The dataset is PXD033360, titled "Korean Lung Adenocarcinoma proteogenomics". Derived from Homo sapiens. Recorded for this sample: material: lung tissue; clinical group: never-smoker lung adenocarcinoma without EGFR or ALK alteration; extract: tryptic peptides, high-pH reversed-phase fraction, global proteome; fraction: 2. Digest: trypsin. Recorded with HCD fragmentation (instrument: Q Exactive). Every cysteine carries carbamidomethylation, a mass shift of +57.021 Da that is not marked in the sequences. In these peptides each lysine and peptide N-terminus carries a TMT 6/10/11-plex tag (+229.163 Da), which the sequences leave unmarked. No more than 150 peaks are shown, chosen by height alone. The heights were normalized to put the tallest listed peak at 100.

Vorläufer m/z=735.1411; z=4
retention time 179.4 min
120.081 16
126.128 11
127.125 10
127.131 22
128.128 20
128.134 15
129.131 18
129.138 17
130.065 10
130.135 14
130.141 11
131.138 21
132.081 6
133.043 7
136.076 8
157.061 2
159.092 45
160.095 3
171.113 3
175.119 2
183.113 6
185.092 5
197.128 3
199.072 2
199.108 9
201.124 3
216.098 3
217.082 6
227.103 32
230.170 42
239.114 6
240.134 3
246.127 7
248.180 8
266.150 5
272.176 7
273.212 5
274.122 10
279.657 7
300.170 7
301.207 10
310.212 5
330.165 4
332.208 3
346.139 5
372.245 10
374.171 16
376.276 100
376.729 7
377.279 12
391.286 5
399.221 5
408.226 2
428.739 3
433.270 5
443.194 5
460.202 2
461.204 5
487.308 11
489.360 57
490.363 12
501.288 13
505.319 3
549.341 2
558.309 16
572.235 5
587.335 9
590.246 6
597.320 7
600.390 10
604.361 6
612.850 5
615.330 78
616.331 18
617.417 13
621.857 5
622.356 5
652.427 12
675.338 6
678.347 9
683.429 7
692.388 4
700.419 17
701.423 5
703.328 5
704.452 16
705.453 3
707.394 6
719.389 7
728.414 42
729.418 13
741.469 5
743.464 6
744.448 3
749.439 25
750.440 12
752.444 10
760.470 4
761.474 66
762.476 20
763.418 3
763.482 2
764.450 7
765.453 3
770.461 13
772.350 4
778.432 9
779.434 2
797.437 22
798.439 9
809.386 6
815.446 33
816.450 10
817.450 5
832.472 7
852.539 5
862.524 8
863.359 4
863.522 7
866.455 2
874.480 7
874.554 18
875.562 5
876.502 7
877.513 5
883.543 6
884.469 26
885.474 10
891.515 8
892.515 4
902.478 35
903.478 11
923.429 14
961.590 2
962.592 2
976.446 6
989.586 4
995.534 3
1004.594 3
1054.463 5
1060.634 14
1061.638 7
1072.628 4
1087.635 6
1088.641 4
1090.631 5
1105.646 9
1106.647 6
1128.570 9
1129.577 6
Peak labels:
m/z 376.276: y1+
m/z 489.360: y2+
m/z 617.417: y3+
m/z 704.452: y4+
m/z 761.474: y5+
m/z 874.554: y6+
m/z 1060.634: y7+
m/z 301.207: b1+
m/z 372.245: b2+
m/z 501.288: b3+
m/z 558.309: b4+
m/z 615.330: b5+
m/z 728.414: b6+
m/z 815.446: b7+
m/z 902.478: b8+
m/z 1128.570: b10+
m/z 600.390: y3-NH3+
m/z 743.464: y5-H2O+
m/z 744.448: y5-NH3+
m/z 597.320: b5-H2O+
m/z 797.437: b7-H2O+
m/z 884.469: b8-H2O+
m/z 273.212: a1+
m/z 587.335: a5+
m/z 700.419: a6+
m/z 874.480: a8+
m/z 171.113: internal-GL
m/z 183.113: internal-LS-H2O
m/z 185.092: internal-SP
m/z 199.072: internal-SE-H2O
m/z 199.108: internal-PE-CO
m/z 201.124: internal-LS
m/z 216.098: internal-SQ
m/z 217.082: internal-SE
m/z 227.103: internal-PE
m/z 246.127: internal-LC-CO
m/z 272.176: internal-IW-CO
m/z 274.122: internal-LC
m/z 300.170: internal-IW
m/z 330.165: internal-SEL
m/z 374.171: internal-PEF
m/z 460.202: internal-CIW
m/z 461.204: internal-SPEF
m/z 590.246: internal-PEFSE
m/z 703.328: internal-PEFSEL
m/z 120.081: F immonium
m/z 133.043: C(cam) immonium
m/z 159.092: W immonium
m/z 230.170: cleaved tag
m/z 126.128: reporter ion
m/z 127.125: reporter ion
m/z 127.131: reporter ion
m/z 128.128: reporter ion
m/z 128.134: reporter ion
m/z 129.131: reporter ion
m/z 129.138: reporter ion
m/z 130.135: reporter ion
m/z 130.141: reporter ion
m/z 131.138: reporter ion
m/z 160.095: W immonium isotope
m/z 377.279: y1+ isotope
m/z 490.363: y2+ isotope
m/z 616.331: b5+ isotope
m/z 701.423: a6+ isotope
m/z 705.453: y4+ isotope
m/z 729.418: b6+ isotope
m/z 762.476: y5+ isotope
m/z 763.482: y5+ 2nd isotope
m/z 798.439: b7-H2O+ isotope
m/z 816.450: b7+ isotope
m/z 817.450: b7+ 2nd isotope
m/z 875.562: y6+ isotope
m/z 885.474: b8-H2O+ isotope
m/z 903.478: b8+ isotope
m/z 1061.638: y7+ isotope
m/z 1129.577: b10+ isotope
Candidate sequences:
1. AAEGGLSSPEFSELCIWLGSQIK | confident
Modifications: only the fixed ones
Formula: C126[13C]8H211N29[15N]2O40S
Precursor mass error: -0.2 ppm
Precursor neutral mass: 2936.535 Da
Stretches of unproven order: P9-E10, F11-I16